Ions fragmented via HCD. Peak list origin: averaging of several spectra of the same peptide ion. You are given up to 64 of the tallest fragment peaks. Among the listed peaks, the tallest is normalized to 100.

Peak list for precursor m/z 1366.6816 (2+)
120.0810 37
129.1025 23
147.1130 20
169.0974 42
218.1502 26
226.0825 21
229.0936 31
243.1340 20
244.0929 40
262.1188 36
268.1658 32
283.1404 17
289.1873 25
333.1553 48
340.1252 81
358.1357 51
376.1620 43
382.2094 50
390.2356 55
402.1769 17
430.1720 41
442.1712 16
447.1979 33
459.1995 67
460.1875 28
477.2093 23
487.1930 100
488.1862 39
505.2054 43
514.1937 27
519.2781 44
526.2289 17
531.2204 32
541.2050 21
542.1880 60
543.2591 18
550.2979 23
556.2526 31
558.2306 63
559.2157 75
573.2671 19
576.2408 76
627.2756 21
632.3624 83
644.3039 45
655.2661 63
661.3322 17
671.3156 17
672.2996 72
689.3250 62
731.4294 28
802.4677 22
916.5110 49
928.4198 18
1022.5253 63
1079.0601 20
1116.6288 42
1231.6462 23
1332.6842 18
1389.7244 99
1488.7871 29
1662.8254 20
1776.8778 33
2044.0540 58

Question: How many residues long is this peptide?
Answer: It contains 26 residues.

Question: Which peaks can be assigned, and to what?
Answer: 147.11 y1 | 218.15 y2 | 289.19 y3 | 390.24 y4 | 519.28 y5 | 632.36 y6 | 731.43 y7 | 802.47 y8 | 916.51 y9 | 1116.63 y11 | 1231.65 y12 | 1389.72 y14 | 1488.79 y15 | 1662.83 y16 | 1776.88 y17 | 2044.05 y20 | 1022.53 y20++ | 1079.06 y21++ | 244.09 b2 | 358.14 b3 | 505.21 b4 | 576.24 b5 | 689.33 b6 | 129.10 y1-H2O | 226.08 b2-H2O | 340.13 b3-H2O | 487.19 b4-H2O | 558.23 b5-H2O | 559.22 b5-NH3 | 671.32 b6-H2O | 672.30 b6-NH3 | 477.21 a4 | 661.33 a6 | 169.10 int. PA | 229.09 int. NN | 243.13 int. LE | 262.12 int. NF | 268.17 int. PAV | 333.16 int. NFA | 376.16 int. NNF | 382.21 int. PAVN | 447.20 int. NNFA | 459.20 int. AVNC[Propionamide] | 556.25 int. PAVNC[Propionamide] | 120.08 imm(F)

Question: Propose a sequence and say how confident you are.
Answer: ENNFALPAVNC[Propionamide]VGTDSINAVLETAAK, almost certain, 99%

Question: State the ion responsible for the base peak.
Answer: What appears at m/z 487.1930 is b4-H2O, namely the first 4 residues (ENNF), charge 1+ after loss of water.

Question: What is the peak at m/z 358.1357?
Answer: Ion: b3. m/z: 358.1357. Corresponds to the first 3 residues (ENN), charge 1+.